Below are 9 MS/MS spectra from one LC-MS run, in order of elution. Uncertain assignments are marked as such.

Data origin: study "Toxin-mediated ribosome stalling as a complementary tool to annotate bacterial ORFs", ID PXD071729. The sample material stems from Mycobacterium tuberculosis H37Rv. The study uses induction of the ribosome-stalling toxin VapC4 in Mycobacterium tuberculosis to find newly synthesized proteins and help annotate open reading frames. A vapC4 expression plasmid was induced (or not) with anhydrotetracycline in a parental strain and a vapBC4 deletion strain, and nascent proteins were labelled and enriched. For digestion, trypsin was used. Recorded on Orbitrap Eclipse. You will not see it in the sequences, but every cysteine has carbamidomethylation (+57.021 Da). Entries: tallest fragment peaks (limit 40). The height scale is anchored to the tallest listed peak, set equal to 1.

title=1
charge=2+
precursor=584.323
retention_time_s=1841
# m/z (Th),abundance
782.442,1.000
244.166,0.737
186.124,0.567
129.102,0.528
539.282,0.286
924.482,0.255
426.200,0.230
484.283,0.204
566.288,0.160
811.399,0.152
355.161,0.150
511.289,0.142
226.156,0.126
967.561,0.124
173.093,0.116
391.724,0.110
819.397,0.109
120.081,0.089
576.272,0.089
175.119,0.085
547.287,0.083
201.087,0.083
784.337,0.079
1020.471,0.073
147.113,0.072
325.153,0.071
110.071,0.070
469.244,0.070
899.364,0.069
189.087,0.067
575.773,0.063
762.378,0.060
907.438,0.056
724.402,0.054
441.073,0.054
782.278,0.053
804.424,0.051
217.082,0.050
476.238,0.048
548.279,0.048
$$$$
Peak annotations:
147.113,y1
244.166,y2
782.442,y7
391.724,y7 2+
967.561,y9
484.283,y9 2+
201.087,b2
811.399,b8
924.482,b9
129.102,y1-H2O
226.156,y2-H2O
173.093,a2
186.124,int. GK
355.161,int. PEQ
426.200,int. PEQA
539.282,int. PEQAL
Match: AEGKPEQALPK, probability 99%
Modified residues: none | Elemental formula: C51H86N14O17 | Calculated mass: 1166.6295 Da | Intensity explained: 73% | Order taken from the database: A1-E2, G3-K4, P5-A8

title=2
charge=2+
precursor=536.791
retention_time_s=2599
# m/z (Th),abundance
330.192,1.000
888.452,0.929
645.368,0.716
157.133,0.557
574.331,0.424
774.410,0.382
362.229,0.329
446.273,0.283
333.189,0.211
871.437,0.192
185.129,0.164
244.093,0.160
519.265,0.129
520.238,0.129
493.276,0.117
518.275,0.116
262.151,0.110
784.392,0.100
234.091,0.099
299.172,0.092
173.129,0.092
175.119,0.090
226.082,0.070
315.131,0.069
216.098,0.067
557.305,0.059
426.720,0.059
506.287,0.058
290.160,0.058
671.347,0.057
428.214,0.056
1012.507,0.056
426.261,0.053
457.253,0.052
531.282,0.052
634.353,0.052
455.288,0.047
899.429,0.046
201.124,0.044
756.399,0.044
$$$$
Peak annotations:
175.119,y1
262.151,y2
333.189,y3
446.273,y4
574.331,y5
645.368,y6
774.410,y7
888.452,y8
185.129,b2
299.172,b3
428.214,b4
557.305,y5-NH3
756.399,y7-H2O
157.133,a2
216.098,int. NE-CO
226.082,int. NE-H2O
244.093,int. NE
315.131,int. NEA
Match: ALNEAQLASR, probability 99%
Modified residues: none | Elemental formula: C44H77N15O16 | Calculated mass: 1071.5673 Da | Intensity explained: 60% | Order taken from the database: A1-L2

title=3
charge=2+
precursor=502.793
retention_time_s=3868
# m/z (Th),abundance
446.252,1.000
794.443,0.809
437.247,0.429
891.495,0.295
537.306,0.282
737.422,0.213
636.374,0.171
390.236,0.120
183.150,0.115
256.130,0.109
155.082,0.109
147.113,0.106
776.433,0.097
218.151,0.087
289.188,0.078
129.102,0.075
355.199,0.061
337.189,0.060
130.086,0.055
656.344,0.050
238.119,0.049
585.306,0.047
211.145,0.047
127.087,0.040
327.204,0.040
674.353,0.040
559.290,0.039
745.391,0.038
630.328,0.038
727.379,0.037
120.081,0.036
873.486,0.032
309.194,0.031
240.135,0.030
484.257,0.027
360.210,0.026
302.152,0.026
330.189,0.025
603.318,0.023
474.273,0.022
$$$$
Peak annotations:
147.113,y1
218.151,y2
289.188,y3
390.236,y4
537.306,y5
636.374,y6
737.422,y7
794.443,y8
891.495,y9
446.252,y9 2+
211.145,b2
129.102,y1-H2O
130.086,y1-NH3
360.210,y7-H2O 2+
776.433,y8-H2O
873.486,y9-H2O
437.247,y9-H2O 2+
183.150,a2
127.087,int. PG-CO
155.082,int. PG
238.119,int. PGT-H2O
256.130,int. PGT
355.199,int. PGTV
603.318,int. PGTVFT
120.081,imm F
Match: LPGTVFTAAK, probability 99%
Modified residues: none | Elemental formula: C47H77N11O13 | Calculated mass: 1003.5702 Da | Intensity explained: 89% | Order taken from the database: none

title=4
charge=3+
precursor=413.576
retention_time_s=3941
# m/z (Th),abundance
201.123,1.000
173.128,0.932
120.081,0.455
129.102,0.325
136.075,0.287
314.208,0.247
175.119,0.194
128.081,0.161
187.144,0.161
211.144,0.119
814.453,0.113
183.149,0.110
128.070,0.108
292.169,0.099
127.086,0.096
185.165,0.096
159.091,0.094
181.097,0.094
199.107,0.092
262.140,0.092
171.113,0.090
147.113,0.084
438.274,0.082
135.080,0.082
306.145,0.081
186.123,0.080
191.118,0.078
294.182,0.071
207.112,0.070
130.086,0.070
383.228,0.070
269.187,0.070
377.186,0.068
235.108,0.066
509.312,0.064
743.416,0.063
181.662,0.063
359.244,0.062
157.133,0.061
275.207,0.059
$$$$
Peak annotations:
147.113,y1
275.207,y2
438.274,y3
509.312,y4
743.416,y6
814.453,y7
211.144,b2
129.102,y1-H2O
130.086,y1-NH3
294.182,b3-H2O
183.149,a2
136.075,imm Y
Match: LPTIAAYAYKK, probability 99%
Modified residues: none | Elemental formula: C60H95N13O15 | Calculated mass: 1237.7071 Da | Intensity explained: 23% | Order taken from the database: L1-P2, T3-I4, A6-Y7

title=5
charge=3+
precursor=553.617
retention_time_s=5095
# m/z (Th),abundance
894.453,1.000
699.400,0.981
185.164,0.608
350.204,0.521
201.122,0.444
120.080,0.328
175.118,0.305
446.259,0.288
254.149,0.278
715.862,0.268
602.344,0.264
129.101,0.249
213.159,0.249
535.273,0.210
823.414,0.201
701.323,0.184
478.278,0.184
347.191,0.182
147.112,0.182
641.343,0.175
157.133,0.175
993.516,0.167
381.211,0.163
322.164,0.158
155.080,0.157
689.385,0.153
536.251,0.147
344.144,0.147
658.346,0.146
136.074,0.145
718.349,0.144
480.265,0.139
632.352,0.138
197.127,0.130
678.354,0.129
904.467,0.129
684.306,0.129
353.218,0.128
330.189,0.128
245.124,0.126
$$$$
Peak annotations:
175.118,y1
658.346,y11 2+
715.862,y12 2+
344.144,b3
201.122,a2
Match: DLDIDLVDAQETRR, probability 60%
Further peaks fit a co-eluting peptide: QIAFNSGLEPGVVAEK [z=3] - y1 147.112, y3 347.191, y4 446.259, y7 699.400, b7 718.349

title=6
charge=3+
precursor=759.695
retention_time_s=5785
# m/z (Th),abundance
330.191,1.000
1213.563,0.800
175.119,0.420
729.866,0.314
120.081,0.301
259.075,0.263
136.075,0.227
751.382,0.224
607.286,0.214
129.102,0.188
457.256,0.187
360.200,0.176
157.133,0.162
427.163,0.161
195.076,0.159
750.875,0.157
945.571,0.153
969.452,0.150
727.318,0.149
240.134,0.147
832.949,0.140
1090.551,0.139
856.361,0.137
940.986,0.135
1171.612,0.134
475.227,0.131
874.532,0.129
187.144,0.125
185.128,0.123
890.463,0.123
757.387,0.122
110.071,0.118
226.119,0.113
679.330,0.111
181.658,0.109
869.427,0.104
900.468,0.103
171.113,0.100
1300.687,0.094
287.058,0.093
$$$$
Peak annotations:
175.119,y1
360.200,y3
475.227,y4
727.318,y6
856.361,y7
969.452,y8
1213.563,y10
607.286,y10 2+
259.075,b2-NH3
110.071,imm H
120.081,imm F
Match: QM[Oxidation]VSVATAM[Oxidation]IPFLEHDDANR, probability 90%
Modified residues: oxidation on M2 and oxidation on M9 | Elemental formula: C96H153N27O33S2 | Calculated mass: 2276.0566 Da | Intensity explained: 36% | Order taken from the database: Q1-I10, P11-F12, H15-D16, A18-N19

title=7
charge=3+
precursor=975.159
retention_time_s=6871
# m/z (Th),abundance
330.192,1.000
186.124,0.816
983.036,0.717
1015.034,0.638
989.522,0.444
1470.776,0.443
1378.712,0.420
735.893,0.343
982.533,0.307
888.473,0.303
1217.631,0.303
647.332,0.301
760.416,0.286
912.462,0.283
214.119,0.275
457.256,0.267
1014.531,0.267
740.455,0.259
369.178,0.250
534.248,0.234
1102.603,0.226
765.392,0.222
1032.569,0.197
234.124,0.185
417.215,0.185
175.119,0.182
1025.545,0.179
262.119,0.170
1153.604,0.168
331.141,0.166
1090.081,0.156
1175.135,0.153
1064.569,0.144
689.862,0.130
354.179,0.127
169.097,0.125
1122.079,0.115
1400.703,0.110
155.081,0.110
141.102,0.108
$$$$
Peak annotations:
175.119,y1
740.455,y7
1014.531,y20 2+
262.119,b2
982.533,y20-CH4SO 2+
331.141,b3-H2O
234.124,a2
983.036,y20-CH4SO 2+ M+1
1015.034,y20 2+ M+1
Match: NFSYGLDVPAM[Oxidation]GGMFAPLIADGALARPR, probability 30% or NFSYGLDVPAMGGM[Oxidation]FAPLIADGALARPR, probability 25%
The site of the modification is ambiguous.

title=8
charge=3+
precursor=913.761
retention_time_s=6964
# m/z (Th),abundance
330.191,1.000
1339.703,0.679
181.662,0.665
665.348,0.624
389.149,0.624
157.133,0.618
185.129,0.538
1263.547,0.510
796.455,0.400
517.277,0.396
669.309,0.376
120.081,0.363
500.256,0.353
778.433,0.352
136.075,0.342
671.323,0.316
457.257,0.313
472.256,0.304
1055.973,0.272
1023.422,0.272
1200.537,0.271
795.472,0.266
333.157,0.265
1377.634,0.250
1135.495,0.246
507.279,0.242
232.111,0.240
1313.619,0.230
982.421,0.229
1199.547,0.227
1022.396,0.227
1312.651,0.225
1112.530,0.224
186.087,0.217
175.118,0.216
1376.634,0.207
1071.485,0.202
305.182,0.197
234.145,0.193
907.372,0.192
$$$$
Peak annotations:
175.118,y1
907.372,y7
1022.396,y8
1135.495,y9
1263.547,y10
1376.634,y11
185.129,b2
517.277,b5
1071.485,y9-CH4SO
1199.547,y10-CH4SO
500.256,b5-NH3
157.133,a2
333.157,int. ANF
120.081,imm F
1377.634,y11 M+1
Match: ALANFLFGDDDALIQIDM[Oxidation]GEFHDR, probability 90%
Modified residues: oxidation on M18 | Elemental formula: C121H179N31O40S | Calculated mass: 2738.2646 Da | Intensity explained: 35% | Order taken from the database: A1-L2, A3-F5, L6-L13, M18-D23
Further peaks fit a co-eluting peptide: LALQAAGAVVAYLDDDNM[Oxidation]LLSATTASK [z=3] - y2 234.145, y3 305.182, y5 507.279, y7 665.348, y8 778.433, b9 795.472

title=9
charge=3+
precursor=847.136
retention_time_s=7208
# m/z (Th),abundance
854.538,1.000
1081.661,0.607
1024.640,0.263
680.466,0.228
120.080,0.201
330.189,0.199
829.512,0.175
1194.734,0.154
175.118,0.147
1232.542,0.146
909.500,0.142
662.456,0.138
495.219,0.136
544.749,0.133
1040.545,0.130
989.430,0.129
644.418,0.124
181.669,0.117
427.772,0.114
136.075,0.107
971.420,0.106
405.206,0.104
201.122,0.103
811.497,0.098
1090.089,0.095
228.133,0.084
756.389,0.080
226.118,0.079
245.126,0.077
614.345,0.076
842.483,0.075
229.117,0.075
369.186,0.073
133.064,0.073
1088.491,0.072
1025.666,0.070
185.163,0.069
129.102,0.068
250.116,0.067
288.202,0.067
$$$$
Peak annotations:
175.118,y1
854.538,y8
427.772,y8 2+
1024.640,y10
1081.661,y11
1194.734,y12
989.430,b10
1088.491,b11
1232.542,b13
971.420,b10-H2O
228.133,int. LGG
Match: EM[Oxidation]VGQGSANVVSGLLGGLPITGVIVR, probability 90%
Modified residues: oxidation on M2 | Elemental formula: C110H191N31O35S | Calculated mass: 2538.3840 Da | Intensity explained: 47% | Order taken from the database: E1-V10, S12-G13, G17-L18, P19-V25